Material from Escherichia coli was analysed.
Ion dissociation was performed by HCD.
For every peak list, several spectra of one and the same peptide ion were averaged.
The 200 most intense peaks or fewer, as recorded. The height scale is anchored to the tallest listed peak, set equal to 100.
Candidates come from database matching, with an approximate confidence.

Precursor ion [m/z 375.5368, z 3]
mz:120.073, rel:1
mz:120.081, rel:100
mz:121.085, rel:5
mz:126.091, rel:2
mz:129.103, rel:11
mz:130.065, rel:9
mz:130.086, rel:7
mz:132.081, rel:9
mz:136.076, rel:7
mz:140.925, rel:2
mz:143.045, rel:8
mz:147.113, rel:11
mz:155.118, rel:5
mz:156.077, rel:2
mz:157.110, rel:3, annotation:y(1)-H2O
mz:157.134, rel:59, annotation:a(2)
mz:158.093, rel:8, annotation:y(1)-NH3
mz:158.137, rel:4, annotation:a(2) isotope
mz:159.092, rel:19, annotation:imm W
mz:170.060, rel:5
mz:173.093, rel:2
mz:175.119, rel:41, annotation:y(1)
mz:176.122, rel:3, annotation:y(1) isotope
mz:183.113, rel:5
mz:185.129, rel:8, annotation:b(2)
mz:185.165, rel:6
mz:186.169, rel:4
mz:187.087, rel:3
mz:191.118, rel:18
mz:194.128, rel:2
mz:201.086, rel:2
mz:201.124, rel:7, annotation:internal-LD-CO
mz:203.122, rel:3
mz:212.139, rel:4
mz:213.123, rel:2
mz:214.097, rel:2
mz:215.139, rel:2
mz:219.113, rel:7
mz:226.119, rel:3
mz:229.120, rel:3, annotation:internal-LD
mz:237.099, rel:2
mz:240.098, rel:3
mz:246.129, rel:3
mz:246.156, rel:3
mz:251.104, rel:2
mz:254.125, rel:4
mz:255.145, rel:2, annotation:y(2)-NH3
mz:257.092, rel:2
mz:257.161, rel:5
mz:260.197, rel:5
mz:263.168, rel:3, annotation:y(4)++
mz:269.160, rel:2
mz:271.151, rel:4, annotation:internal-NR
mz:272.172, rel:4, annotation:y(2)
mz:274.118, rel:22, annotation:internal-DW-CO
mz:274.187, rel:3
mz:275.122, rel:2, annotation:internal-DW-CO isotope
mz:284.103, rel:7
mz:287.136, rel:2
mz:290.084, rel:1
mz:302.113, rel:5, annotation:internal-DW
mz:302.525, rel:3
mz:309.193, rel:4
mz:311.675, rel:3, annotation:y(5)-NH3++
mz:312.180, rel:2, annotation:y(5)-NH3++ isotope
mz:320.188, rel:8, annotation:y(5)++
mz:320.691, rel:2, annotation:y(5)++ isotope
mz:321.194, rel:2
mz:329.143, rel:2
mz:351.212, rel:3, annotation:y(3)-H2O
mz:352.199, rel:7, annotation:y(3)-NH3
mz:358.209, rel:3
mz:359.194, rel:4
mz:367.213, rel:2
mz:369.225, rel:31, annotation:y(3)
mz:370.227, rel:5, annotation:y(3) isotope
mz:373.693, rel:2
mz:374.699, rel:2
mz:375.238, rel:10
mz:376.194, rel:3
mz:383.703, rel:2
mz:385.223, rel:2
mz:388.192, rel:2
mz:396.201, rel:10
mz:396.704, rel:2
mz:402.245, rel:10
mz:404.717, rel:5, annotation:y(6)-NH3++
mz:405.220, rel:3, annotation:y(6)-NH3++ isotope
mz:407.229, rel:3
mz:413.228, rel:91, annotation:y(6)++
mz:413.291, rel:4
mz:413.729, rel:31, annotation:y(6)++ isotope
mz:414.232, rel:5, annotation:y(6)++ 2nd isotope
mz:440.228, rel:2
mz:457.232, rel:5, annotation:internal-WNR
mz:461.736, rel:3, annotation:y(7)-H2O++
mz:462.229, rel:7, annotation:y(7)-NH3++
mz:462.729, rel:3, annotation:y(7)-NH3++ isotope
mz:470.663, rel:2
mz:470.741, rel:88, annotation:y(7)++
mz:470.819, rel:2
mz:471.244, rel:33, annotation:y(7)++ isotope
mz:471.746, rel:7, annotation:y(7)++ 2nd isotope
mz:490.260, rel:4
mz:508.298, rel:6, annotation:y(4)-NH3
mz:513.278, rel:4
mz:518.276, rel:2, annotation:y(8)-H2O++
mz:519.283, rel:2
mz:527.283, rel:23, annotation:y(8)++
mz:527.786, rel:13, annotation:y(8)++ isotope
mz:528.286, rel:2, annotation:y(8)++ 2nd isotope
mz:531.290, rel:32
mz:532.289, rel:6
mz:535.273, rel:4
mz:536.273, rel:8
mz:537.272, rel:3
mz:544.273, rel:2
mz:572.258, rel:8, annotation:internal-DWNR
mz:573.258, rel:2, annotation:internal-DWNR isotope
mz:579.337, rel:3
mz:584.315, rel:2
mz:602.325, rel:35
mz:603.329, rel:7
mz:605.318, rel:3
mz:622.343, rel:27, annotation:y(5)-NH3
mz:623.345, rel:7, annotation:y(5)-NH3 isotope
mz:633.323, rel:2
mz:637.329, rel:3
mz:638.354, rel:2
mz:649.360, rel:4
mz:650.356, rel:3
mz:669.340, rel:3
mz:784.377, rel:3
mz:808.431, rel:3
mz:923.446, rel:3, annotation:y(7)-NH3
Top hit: ALDWNRPPR
Estimated probability: 0.99
Chemical formula: C50H77N17O13; Intensity explained: 55%; Species: Escherichia coli